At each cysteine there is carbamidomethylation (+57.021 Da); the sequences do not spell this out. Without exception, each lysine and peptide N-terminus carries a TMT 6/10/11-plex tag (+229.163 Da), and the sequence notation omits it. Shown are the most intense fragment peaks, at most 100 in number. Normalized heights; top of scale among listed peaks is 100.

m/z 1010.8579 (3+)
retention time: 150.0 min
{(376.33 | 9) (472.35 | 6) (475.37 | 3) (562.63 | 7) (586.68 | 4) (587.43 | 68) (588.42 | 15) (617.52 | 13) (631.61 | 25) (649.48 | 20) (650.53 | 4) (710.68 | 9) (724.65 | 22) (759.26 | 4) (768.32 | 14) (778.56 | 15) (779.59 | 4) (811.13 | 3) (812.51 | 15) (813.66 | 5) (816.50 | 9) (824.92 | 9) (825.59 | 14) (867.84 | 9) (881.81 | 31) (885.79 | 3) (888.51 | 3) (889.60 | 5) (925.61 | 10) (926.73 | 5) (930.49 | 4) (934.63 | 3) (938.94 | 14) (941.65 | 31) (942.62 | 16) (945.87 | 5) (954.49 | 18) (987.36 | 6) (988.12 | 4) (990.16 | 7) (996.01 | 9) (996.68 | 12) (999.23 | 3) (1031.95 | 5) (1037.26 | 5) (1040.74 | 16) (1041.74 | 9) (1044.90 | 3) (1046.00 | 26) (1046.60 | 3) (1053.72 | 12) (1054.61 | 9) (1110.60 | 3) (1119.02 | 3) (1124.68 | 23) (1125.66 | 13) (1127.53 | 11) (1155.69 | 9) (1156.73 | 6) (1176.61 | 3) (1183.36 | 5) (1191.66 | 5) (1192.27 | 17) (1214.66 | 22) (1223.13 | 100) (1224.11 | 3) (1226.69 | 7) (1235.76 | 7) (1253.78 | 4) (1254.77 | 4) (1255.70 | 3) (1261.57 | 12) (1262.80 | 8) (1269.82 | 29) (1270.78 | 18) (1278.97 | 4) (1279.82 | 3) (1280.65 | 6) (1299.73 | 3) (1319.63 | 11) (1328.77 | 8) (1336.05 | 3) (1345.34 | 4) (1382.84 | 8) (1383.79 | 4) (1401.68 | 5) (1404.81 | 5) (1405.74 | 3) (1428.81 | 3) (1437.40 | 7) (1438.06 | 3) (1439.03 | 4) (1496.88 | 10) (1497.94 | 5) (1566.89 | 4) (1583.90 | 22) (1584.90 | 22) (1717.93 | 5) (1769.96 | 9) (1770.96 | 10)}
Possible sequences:
- IEDPQIQAHWSNINDVYESSVK (99%)
Precursor error: +0.6 ppm
Intensity explained: 57%
Cleavages seen: 17 of 21
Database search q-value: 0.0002
Protein match: Mediator of RNA polymerase II transcription subunit 17 (MED17, Q9NVC6)
Protein positions: 455-476
Protein's organism: Homo sapiens
Measured neutral mass: 3029.552 Da
Peak labels: 587.43: b3 | 881.81: b13(2+) | 941.65: y6 | 1269.82: y9 or b20-H2O(2+) | 1046.00: b16(2+) | 631.61: b9(2+) | 1124.68: b8 | 1583.90: y12 | 724.65: b10(2+) | 1584.90: y12 M+1 | 649.48: y4 | 1040.74: y7 | 942.62: y6 M+1 | 812.51: b5 | 588.42: b3 M+1 | 778.56: y5 | 938.94: b14(2+) | 768.32: b11(2+) | 1125.66: b8 M+1 | 1053.72: y16(2+) or b7 | 1127.53: b17(2+) | 1770.96: y13 M+1 | 1496.88: y11 | 925.61: b6 | 824.92: b12(2+) | 996.01: b15(2+) | 1769.96: y13 | 1155.69: y8 | 376.33: y1 | 1041.74: y7 M+1 | 1382.84: y10 | 1156.73: y8 M+1 | 472.35: b2 | 1191.66: b18(2+) | 926.73: b6 M+1 | 813.66: b5 M+1 | 1497.94: y11 M+1 | 1383.79: y10 M+1 | 1566.89: y12-NH3 | 650.53: y4 M+1 | 779.59: y5 M+1 | 475.37: y2 | 885.79: y13(2+)

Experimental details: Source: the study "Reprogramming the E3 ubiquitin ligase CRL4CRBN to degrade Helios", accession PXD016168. The sample under study is from Homo sapiens. The sample: run type: fraction series; strain: Jurkat; material: cells; health: T-cell acute lymphoblastic leukemia cell line; time: 4 hours; tmt channels: vehicle (DMSO) x3, ALV1 1 µM, ALV2 1 µM; fraction: 18. Proteins were subjected to digestion with trypsin. Instrument used: Orbitrap Fusion Lumos. Fragmentation used: CID. The fragment scans are low resolution (about ±0.5 m/z).